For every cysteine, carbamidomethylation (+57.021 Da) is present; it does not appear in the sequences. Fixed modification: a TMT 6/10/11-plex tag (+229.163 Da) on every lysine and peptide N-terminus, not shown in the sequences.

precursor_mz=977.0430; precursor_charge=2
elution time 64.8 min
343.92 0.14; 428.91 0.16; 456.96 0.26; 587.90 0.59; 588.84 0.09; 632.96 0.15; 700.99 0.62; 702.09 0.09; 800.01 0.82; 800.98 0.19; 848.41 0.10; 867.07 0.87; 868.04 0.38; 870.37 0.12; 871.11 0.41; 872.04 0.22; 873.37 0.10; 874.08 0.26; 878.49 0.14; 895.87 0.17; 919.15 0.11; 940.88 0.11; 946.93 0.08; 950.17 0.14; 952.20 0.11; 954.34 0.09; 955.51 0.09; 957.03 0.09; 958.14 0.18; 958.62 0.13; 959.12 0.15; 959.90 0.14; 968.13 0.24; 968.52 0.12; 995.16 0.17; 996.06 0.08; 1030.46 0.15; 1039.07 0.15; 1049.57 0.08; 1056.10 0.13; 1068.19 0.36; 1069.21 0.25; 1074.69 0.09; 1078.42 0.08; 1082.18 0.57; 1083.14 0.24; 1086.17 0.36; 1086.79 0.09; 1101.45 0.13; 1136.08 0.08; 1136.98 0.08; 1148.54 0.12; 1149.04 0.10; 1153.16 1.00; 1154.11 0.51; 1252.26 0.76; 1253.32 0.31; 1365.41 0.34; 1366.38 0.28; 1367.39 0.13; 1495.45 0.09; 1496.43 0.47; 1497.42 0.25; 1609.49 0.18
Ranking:
1) NIMLVASQPALQGPER 99%
Mods: only the fixed ones
Molecular formula: C82[13C]4H146N23[15N]O25S
Calculated monoisotopic mass: 1952.0716 Da
Error: -0.1 ppm
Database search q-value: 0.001
Protein's organism: Homo sapiens
Neutral mass: 1952.071 Da
Explained peaks: y11 1153.16, y8 867.07, b5 800.01, y12 1252.26, b4 700.99, b3 587.90, y10 1082.18, y11 13C 1154.11, y14 1496.43, b6 871.11, y8 13C 868.04, b8-18 1068.19, b8 1086.17, y13 1365.41, y12 13C 1253.32, y13 13C 1366.38, b2 456.96, y14 13C 1497.42, y10 13C 1083.14, b6 13C 872.04, b5 13C 800.98, y15 1609.49, b7 958.14, y9 995.16, a2 428.91, b1 343.92, b3 13C 588.84, b12 1495.45, b4 13C 702.09, y9 13C 996.06

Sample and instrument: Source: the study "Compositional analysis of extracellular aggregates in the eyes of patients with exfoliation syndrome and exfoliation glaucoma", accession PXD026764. The origin of the sample is Homo sapiens. Recorded for this sample: material: lens capsule; fraction: 29% acetonitrile elution step. The protein sample was treated with trypsin for digestion. Acquisition details: instrument Orbitrap Fusion, fragmentation CID. MS2 resolution: low (0.5 m/z tolerance).